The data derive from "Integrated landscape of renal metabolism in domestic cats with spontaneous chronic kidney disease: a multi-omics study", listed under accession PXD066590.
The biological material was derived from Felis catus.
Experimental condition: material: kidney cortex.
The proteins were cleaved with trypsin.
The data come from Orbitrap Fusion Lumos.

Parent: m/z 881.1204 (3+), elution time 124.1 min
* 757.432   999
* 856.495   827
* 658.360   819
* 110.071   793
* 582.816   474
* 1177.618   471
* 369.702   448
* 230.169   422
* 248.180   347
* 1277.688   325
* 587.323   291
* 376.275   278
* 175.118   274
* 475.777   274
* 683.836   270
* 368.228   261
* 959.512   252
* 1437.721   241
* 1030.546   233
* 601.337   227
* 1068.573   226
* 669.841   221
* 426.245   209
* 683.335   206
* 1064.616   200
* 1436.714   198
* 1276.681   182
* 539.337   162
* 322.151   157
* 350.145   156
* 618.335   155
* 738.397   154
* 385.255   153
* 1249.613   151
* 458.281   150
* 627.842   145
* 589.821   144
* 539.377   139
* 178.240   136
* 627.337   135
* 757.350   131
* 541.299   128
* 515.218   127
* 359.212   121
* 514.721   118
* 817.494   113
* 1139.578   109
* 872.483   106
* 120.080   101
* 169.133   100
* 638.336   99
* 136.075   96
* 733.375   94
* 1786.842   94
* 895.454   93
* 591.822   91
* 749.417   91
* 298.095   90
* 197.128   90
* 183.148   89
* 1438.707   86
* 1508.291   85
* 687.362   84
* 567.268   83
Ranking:
1. (tmt)-EVEAVVPDHC(cam)VFASN(deam)TSALPIR (80%)
Neutral mass: 2640.339 Da
Matched peaks: 757.432 = b5, 856.495 = b6, 658.360 = b4, 110.071 = H immonium, 1177.618 = y11, 230.169 = intact tag, 587.323 = b3, 175.118 = y1, 683.836 = b10(2+) iso1, 368.228 = y3-17, 959.512 = y9, 1437.721 = y13 iso1, 1030.546 = y10, 1068.573 = b8, 683.335 = b10(2+), 1436.714 = y13, 1276.681 = y12, 350.145 = PDH internal, 385.255 = y3, 458.281 = b2, 359.212 = b1, 872.483 = y8, 120.080 = F immonium, 169.133 = VP-28 internal, 298.095 = HC(cam) internal, 197.128 = VP internal